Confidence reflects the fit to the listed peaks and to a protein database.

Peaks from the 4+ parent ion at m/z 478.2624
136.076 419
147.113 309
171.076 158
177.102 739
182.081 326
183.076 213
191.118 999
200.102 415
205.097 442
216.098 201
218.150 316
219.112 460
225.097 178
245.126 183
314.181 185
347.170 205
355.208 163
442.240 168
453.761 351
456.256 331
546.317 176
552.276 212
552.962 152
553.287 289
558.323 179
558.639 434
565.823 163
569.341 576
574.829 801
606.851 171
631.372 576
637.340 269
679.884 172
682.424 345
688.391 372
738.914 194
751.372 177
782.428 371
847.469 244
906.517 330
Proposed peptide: FAQSTNLK(+114.04)SHILTHAK, probability 0.99
Elemental formula: C84H136N26O25
Error: +1.8 ppm
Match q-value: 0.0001
Organism: Mus musculus
Observed mass: 1909.020 Da
Residues the ladder does not order: F1-A2, S9-H10
Ion assignments: 147.113 (y1), 191.118 (a2), 200.102 (int AQ), 216.098 (int QS), 218.150 (y2), 219.112 (b2), 225.097 (int SH), 347.170 (b3), 355.208 (y3), 453.761 (y8++), 456.256 (y4), 565.823 (y9-H2O++), 569.341 (y5), 574.829 (y9++), 631.372 (y10++), 679.884 (y11-NH3++), 682.424 (y6), 688.391 (y11++), 738.914 (y12++), 782.428 (y13++), 906.517 (y8)

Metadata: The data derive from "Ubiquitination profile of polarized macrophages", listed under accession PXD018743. Taxonomy: Mus musculus. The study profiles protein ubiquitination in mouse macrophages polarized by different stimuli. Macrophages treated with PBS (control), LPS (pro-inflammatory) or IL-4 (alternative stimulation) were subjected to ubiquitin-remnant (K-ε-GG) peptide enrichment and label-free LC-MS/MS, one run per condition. Sample details: material: macrophages; treatment: interleukin-4; extract: K-ε-GG ubiquitin remnant peptide enrichment. The protease used was trypsin. Spectra were acquired by HCD fragmentation; the instrument was Q Exactive.